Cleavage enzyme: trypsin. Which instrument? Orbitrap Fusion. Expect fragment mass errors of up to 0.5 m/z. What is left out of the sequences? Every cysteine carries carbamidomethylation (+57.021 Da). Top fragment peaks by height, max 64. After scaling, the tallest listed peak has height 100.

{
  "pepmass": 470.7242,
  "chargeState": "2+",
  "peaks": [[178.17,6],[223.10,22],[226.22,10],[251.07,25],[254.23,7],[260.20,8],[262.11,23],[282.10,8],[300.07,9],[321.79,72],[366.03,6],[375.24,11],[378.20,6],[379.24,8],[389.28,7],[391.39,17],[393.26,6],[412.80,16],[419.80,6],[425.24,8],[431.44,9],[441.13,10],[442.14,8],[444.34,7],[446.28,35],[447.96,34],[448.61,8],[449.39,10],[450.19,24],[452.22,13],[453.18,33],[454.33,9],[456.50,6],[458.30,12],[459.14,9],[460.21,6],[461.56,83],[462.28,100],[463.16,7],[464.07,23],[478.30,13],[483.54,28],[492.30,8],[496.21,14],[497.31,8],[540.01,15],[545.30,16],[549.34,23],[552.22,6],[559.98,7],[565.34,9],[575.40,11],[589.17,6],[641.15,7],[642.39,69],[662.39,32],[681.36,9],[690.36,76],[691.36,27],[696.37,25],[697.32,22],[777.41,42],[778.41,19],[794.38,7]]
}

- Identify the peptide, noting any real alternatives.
  YSDWELK [high, 99%]

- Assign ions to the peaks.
  m/z 223.10: a2
m/z 251.07: b2
m/z 260.20: y2
m/z 366.03: b3
m/z 389.28: y3
m/z 461.56: precursor-18(2+)
m/z 552.22: b4
m/z 575.40: y4
m/z 681.36: b5
m/z 690.36: y5
m/z 691.36: y5 13C
m/z 777.41: y6
m/z 778.41: y6 13C
m/z 794.38: b6

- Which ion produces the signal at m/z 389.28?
  What appears at m/z 389.28 is y3, namely the last 3 residues (ELK), charge 1+.

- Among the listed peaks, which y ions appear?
  y2, y3, y4, y5 and y6.

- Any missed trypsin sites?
  No site was missed.

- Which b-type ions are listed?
  b2, b3, b4, b5 and b6.